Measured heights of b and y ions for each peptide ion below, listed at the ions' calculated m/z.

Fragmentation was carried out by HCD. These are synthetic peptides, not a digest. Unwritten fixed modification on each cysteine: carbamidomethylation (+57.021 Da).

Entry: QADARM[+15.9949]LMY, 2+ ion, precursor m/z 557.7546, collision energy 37
182.081,100 (y1)
200.103,14 (b2)
313.122,24 (y2)
315.130,5 (b3)
345.155,8 (b6²⁺)
401.697,4 (b7²⁺)
426.206,28 (y3)
458.207,11 (y7²⁺)
467.218,10 (b8²⁺)
542.268,8 (b5)
689.304,14 (b6)
729.342,3 (y5)
800.379,14 (y6)
802.388,16 (b7)
915.406,21 (y7)
933.428,6 (b8)
986.443,7 (y8)

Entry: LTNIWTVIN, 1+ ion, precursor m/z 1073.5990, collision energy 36
133.061,5 (y1)
215.139,15 (b2)
246.145,8 (y2)
329.182,100 (b3)
442.266,26 (b4)
628.345,11 (b5)
729.393,13 (b6)

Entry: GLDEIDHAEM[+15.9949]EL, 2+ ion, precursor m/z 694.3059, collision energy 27
132.102,26 (y1)
171.113,54 (b2)
261.145,20 (y2)
286.140,51 (b3)
408.180,37 (y3)
415.182,40 (b4)
487.218,1 (y8²⁺)
490.720,11 (b9²⁺)
528.266,12 (b5)
537.222,3 (y4)
564.237,63 (b10²⁺)
608.260,3 (y5)
609.253,3 (y10²⁺)
628.759,44 (b11²⁺)
643.293,5 (b6)
745.319,11 (y6)
780.352,15 (b7)
851.389,29 (b8)
860.345,41 (y7)
973.430,29 (y8)
980.432,100 (b9)
1102.472,21 (y9)
1127.467,94 (b10)
1217.499,54 (y10)
1256.510,58 (b11)

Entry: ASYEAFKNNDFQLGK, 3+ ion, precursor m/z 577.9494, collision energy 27
147.113,3 (y1)
159.076,20 (b2)
204.134,16 (y2)
296.676,1 (y5²⁺)
317.218,12 (y3)
322.140,3 (b3)
445.277,5 (y4)
451.182,6 (b4)
522.219,3 (b5)
532.280,18 (y9²⁺)
570.751,1 (b10²⁺)
592.345,19 (y5)
605.814,31 (y10²⁺)
641.333,100 (y11²⁺)
669.288,1 (b6)
705.854,90 (y12²⁺)
707.372,7 (y6)
787.386,87 (y13²⁺)
821.415,6 (y7)
830.902,41 (y14²⁺)
911.426,1 (b8)
935.458,19 (y8)
1063.553,7 (y9)
1210.621,2 (y10)
1281.659,1 (y11)

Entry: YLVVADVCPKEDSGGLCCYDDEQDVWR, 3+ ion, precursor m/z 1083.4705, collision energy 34
175.119,28 (y1)
277.155,100 (b2)
361.198,15 (y2)
376.223,28 (b3)
460.267,29 (y3)
575.294,6 (y4)
703.352,16 (y5)
832.395,26 (y6)
947.422,23 (y7)
1062.449,17 (y8)
1164.978,8 (y19²⁺)
1225.512,13 (y9)
1385.543,9 (y10)
1545.573,9 (y11)

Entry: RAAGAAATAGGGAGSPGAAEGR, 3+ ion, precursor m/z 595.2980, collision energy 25
232.140,4 (y2)
285.161,2 (b7²⁺)
329.169,48 (y7²⁺)
335.685,9 (b8²⁺)
361.183,3 (y3)
371.204,9 (b9²⁺)
372.685,9 (y8²⁺)
399.714,20 (b10²⁺)
401.196,3 (y9²⁺)
427.241,3 (b5)
428.225,27 (b11²⁺)
432.220,6 (y4)
436.715,2 (y10²⁺)
456.736,64 (b12²⁺)
465.225,3 (y11²⁺)
492.254,30 (b13²⁺)
493.736,6 (y12²⁺)
498.278,7 (b6)
503.257,3 (y5)
520.765,19 (b14²⁺)
522.247,7 (y13²⁺)
557.765,4 (y14²⁺)
560.279,9 (y6)
564.281,17 (b15²⁺)
569.315,16 (b7)
608.289,2 (y15²⁺)
657.331,100 (y7)
670.363,16 (b8)
741.400,18 (b9)
744.363,19 (y8)
798.422,12 (b10)
801.385,67 (y9)
855.443,11 (b11)
872.422,10 (y10)
912.465,16 (b12)
929.444,11 (y11)
983.502,5 (b13)
986.465,8 (y12)
1040.523,4 (b14)
1043.486,17 (y13)
1127.555,14 (b15)

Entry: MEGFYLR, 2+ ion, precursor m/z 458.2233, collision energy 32
175.119,16 (y1)
261.090,16 (b2)
288.203,7 (y2)
299.671,1 (y4²⁺)
318.112,5 (b3)
451.266,14 (y3)
465.180,1 (b4)
598.335,7 (y4)
655.356,100 (y5)
784.399,47 (y6)

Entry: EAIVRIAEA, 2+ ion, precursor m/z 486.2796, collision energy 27
201.087,100 (b2)
219.098,12 (y2)
285.174,1 (b5²⁺)
290.135,5 (y3)
314.171,12 (b3)
341.716,6 (b6²⁺)
377.235,3 (b7²⁺)
386.240,8 (y7²⁺)
403.219,2 (y4)
413.239,1 (b4)
441.756,2 (b8²⁺)
559.320,51 (y5)
569.341,19 (b5)
658.388,74 (y6)
682.425,11 (b6)
753.462,21 (b7)
771.472,54 (y7)
842.509,8 (y8)
882.504,9 (b8)

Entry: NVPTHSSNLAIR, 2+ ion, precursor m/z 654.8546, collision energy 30
175.119,3 (y1)
214.119,8 (b2)
288.203,1 (y2)
311.171,1 (b3)
359.240,1 (y3)
449.249,21 (y8²⁺)
499.773,7 (y9²⁺)
548.299,100 (y10²⁺)
586.367,1 (y5)
597.833,3 (y11²⁺)
636.310,1 (b6)
673.399,5 (y6)
760.431,14 (y7)
897.490,7 (y8)
998.538,4 (y9)
1021.506,1 (b10)
1095.591,35 (y10)

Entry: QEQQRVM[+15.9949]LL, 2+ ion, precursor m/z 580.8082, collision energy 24
132.102,31 (y1)
245.186,98 (y2)
258.108,56 (b2)
386.167,21 (b3)
392.221,47 (y3)
452.258,13 (y7²⁺)
458.719,93 (b7²⁺)
491.290,15 (y4)
515.261,90 (b8²⁺)
647.391,55 (y5)
670.327,18 (b5)
769.395,32 (b6)
775.449,59 (y6)
903.508,100 (y7)
916.431,48 (b7)
1032.551,13 (y8)

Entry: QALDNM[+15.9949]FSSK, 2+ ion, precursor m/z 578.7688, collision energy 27
147.113,24 (y1)
200.103,49 (b2)
234.145,49 (y2)
313.187,19 (b3)
321.177,51 (y3)
422.679,12 (y7²⁺)
428.214,2 (b4)
468.245,37 (y4)
479.221,56 (y8²⁺)
514.740,5 (y9²⁺)
615.281,27 (y5)
729.324,64 (y6)
844.351,100 (y7)
957.435,67 (y8)
1010.425,2 (b9)
1028.472,14 (y9)

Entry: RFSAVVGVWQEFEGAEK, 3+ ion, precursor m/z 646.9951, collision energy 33
147.113,24 (y1)
276.155,7 (y2)
330.695,8 (b6²⁺)
359.206,10 (b7²⁺)
404.214,24 (y4)
462.246,14 (b4)
501.780,13 (b9²⁺)
533.257,10 (y5)
561.314,43 (b5)
660.383,25 (b6)
680.325,34 (y6)
717.404,86 (b7)
809.368,47 (y7)
816.473,100 (b8)
937.426,26 (y8)
1002.552,13 (b9)
1123.505,23 (y9)

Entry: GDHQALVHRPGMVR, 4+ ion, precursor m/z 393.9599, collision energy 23
173.056,1 (b2)
175.119,2 (y1)
255.109,2 (b5²⁺)
274.187,1 (y2)
280.155,1 (y5²⁺)
284.826,13 (y7³⁺)
310.115,2 (b3)
311.651,5 (b6²⁺)
317.848,9 (y8³⁺)
338.846,1 (b9³⁺)
355.543,3 (y9³⁺)
358.205,7 (y6²⁺)
361.185,2 (b7²⁺)
371.197,1 (b10³⁺)
379.222,3 (y10³⁺)
390.204,7 (b11³⁺)
421.908,2 (y11³⁺)
426.735,100 (y7²⁺)
429.714,1 (b8²⁺)
438.173,3 (b4)
467.595,17 (y12³⁺)
476.269,70 (y8²⁺)
505.937,2 (y13³⁺)
509.210,18 (b5)
532.811,8 (y9²⁺)
559.302,3 (y5)
568.329,1 (y10²⁺)
622.294,17 (b6)
632.359,1 (y11²⁺)
721.363,2 (b7)